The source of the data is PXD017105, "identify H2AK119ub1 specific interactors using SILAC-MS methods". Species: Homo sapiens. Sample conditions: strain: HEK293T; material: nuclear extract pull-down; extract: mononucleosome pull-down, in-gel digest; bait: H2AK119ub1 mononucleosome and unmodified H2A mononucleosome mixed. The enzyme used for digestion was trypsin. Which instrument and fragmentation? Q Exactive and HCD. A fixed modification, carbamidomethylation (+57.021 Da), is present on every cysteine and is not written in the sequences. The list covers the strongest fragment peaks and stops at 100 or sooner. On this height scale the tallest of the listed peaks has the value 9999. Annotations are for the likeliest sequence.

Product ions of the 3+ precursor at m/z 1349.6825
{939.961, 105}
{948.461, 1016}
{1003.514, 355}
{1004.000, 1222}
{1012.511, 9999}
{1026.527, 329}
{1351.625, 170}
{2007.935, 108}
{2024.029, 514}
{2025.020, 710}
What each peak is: nothing assigned
Top hit: none found
Measured neutral mass: 4046.026 Da